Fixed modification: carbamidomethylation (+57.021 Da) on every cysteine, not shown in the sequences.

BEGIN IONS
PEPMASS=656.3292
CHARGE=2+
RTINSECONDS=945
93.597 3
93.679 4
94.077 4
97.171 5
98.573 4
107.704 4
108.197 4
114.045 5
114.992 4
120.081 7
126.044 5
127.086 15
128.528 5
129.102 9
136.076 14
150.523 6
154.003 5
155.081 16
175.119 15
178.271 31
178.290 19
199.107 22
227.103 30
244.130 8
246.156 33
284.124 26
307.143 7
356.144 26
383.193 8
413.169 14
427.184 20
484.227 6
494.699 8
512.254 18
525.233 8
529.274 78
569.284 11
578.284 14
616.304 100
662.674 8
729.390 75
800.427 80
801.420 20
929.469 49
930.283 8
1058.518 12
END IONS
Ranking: {"VGPEEALSPGEAR": "very high"}
Mods: none; Calculated mass: 1310.6466 Da; Error: -2.1 ppm; Matched intensity: 75%; Cleavages seen: 9 of 12; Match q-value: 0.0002; Observed mass: 1310.644 Da
Peak assignments:
- 616.304: y(6)
- 800.427: y(8)
- 529.274: y(5)
- 729.390: y(7)
- 929.469: y(9)
- 246.156: y(2)
- 227.103: internal-PE
- 284.124: internal-GPE
- 356.144: internal-PEE
- 199.107: internal-PE-CO
- 427.184: internal-PEEA
- 155.081: internal-GP
- 127.086: internal-GP-CO
- 175.119: y(1)
- 413.169: internal-GPEE
- 578.284: y(11)++
- 1058.518: y(10)
- 569.284: y(11)-H2O++
- 129.102: a(2)
- 383.193: b(4)

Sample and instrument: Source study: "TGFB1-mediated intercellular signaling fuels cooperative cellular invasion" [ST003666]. Derived from Homo sapiens. Sample conditions: material: conditioned medium; strain: follower subpopulation. Protease used: trypsin. The measurements used Thermo Orbitrap Fusion Lumos Tribrid as the mass spectrometer and HCD for fragmentation.